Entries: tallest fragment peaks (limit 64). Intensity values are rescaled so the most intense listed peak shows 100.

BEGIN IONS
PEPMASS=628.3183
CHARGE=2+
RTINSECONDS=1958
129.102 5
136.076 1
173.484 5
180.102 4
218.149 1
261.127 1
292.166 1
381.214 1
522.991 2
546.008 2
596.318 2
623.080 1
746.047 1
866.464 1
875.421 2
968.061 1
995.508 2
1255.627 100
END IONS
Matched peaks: Y immonium 136.076; y2 218.149; b2 261.127; y3 381.214; prec-CH4SO^2 596.318; y7 866.464; b7 875.421; y8 995.508; prec 1255.627
Rank 1: LM[+15.9949]EEIKDYKA (0.90)
Mods: oxidation on M2
Elemental formula: C55H90N12O19S
Theoretical neutral mass: 1254.6166 Da
Intensity explained: 84%
Species: Homo sapiens
Precursor neutral mass: 1254.622 Da

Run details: Organism: Homo sapiens. Experimental condition: run type: fraction series; strain: SK-N-MC expressing HLA-A*02:01; material: cells; health: Ewing sarcoma; treatment: untreated; extract: HLA class I peptides (bb7.2 immunoprecipitation); fraction: 6. No digest: the peptides were measured without adding a protease. Measurements were performed with Orbitrap Fusion as the instrument.